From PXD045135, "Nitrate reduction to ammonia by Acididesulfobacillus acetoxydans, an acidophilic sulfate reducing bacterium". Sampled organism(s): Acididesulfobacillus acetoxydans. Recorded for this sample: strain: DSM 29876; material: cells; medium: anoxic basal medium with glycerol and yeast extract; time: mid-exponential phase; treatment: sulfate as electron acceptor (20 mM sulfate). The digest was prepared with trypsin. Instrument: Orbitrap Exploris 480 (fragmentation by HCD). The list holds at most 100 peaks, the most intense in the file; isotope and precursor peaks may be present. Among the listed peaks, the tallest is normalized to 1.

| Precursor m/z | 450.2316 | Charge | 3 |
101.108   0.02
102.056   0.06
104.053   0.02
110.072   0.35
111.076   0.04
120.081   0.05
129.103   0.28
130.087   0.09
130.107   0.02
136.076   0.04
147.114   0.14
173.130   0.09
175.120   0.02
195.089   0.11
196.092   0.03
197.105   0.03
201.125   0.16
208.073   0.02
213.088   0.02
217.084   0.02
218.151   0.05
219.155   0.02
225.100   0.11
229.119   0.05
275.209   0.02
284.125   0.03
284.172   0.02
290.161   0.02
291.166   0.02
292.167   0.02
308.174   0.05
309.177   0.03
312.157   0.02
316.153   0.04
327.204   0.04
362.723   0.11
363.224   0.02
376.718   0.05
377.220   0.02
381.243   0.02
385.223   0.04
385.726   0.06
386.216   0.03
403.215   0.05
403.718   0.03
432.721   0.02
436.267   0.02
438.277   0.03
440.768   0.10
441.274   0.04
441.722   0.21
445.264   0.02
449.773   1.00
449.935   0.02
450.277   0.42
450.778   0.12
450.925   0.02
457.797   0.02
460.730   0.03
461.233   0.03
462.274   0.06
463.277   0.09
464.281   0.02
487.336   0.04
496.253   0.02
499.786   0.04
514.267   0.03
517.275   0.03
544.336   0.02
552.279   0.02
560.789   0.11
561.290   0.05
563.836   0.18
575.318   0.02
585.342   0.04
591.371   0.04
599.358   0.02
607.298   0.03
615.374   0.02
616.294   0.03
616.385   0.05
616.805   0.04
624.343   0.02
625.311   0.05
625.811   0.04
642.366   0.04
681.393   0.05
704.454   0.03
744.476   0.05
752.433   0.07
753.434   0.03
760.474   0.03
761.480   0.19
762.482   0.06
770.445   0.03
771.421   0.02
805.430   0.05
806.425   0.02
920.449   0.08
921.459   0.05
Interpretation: VESIDYKETHK
Estimated confidence: 99%
Theoretical neutral mass: 1347.6670 Da
Explained intensity: 32%
Bonds covered: 10 of 10
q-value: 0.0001
From protein: Small ribosomal subunit protein bS18 (rpsR, A0A8S0W1R9)
Protein positions: 21-31
Protein's organism: Acididesulfobacillus acetoxydans
Measured neutral mass: 1347.673 Da
Fragment ions: 101.108 [K immonium], 102.056 [E immonium], 110.072 [H immonium], 111.076 [H immonium iso1], 129.103 [y1-H2O], 130.087 [y1-NH3], 130.107 [y1-H2O iso1], 136.076 [Y immonium], 147.114 [y1], 201.125 [a2], 229.119 [b2], 284.172 [y2], 316.153 [b3], 385.223 [y3], 403.215 [y6(2+)], 403.718 [y6(2+) iso1], 460.730 [y7(2+)], 461.233 [y7(2+) iso1], 496.253 [y4-H2O], 514.267 [y4], 517.275 [y8(2+)], 552.279 [y9-NH3(2+)], 560.789 [y9(2+)], 561.290 [y9(2+) iso1], 616.805 [y10-NH3(2+)], 624.343 [y5-H2O], 625.311 [y10(2+)], 625.811 [y10(2+) iso1], 642.366 [y5], 805.430 [y6], 920.449 [y7], 921.459 [y7 iso1]
Likely interfering peptide: HGIKPFAK/2 at m/z 449.27, with 195.089 [b2], 218.151 [y2], 308.174 [b3], 436.267 [b4], 462.274 [y4], 760.474 [y7]